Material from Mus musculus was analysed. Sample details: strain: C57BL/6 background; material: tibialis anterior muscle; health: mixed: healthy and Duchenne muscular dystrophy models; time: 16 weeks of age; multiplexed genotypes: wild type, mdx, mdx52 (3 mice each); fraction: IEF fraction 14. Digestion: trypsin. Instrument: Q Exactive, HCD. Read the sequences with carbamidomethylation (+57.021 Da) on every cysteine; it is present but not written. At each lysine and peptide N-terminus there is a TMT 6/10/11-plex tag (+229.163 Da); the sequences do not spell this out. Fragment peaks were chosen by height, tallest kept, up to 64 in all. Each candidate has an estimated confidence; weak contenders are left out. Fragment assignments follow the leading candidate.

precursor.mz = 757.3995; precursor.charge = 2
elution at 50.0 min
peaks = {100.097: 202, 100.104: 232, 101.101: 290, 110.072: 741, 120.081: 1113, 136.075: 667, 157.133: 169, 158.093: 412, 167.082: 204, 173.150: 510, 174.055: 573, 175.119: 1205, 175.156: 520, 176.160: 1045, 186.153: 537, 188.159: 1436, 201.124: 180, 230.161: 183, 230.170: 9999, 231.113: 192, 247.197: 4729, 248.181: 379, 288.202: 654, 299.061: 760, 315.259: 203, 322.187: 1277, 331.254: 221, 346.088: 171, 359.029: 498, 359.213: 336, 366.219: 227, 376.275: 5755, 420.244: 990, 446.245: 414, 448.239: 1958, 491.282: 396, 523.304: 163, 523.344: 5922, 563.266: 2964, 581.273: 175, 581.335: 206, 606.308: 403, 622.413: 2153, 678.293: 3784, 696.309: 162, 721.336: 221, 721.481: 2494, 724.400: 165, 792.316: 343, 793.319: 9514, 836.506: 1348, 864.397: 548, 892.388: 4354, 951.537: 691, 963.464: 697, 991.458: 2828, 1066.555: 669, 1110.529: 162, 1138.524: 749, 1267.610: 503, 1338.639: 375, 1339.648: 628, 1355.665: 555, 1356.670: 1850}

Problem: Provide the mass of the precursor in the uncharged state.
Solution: 1512.784 Da, which is the difference m/z − 1.00728 multiplied by 2.

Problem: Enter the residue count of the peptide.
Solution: Residues: 8.

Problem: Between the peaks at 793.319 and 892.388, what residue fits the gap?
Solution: Observed difference: 99.069. Matching residue: valine (V). Residue mass: 99.068.

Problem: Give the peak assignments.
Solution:
  120.081 F immonium
  230.170 whole tag
  346.088 internal-DDD
  376.275 y1
  420.244 a1
  448.239 b1
  523.344 y2
  563.266 b2
  622.413 y3
  678.293 b3
  721.481 y4
  793.319 b4
  836.506 y5
  864.397 a5
  892.388 b5
  951.537 y6
  963.464 a6
  991.458 b6
  1066.555 y7
  1110.529 a7
  1138.524 b7

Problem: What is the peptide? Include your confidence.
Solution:
* W(diox)DDDVVFK - 0.90

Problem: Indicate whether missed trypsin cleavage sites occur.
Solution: No missed cleavages.